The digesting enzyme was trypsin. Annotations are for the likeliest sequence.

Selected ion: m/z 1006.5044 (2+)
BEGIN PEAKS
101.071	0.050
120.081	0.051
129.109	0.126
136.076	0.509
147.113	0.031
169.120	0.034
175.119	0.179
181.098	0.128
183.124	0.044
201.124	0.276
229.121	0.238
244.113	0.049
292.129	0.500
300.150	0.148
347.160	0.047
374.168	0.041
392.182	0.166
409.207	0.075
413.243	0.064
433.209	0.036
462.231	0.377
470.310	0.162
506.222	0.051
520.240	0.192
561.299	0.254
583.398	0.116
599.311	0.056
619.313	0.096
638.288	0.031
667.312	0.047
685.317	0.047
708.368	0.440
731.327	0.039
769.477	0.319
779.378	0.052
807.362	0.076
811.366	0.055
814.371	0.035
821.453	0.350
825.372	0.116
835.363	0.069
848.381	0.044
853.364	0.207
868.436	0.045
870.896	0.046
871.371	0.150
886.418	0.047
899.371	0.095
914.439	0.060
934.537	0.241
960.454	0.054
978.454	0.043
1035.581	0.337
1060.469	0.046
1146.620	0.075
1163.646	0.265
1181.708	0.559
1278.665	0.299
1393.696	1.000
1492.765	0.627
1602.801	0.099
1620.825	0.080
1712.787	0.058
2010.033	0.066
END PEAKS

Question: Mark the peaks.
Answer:
101.071 → imm Q
120.081 → imm F
136.076 → imm Y
175.119 → y1
201.124 → a2
229.121 → b2
292.129 → internal YQ
374.168 → b3-H2O
392.182 → b3
462.231 → y4
506.222 → internal YQVD
520.240 → b4
561.299 → y5
619.313 → b5
708.368 → y6
821.453 → y7
934.537 → y8
1035.581 → y9
1146.620 → y10-NH3
1163.646 → y10
1278.665 → y11
1393.696 → y12
1492.765 → y13
1602.801 → y14-H2O
1620.825 → y14

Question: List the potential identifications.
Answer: DIYQVDDQTLLFVATDR (prob. 99%)

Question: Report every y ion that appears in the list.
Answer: y1, y4, y5, y6, y7, y8, y9, y10, y11, y12, y13 and y14.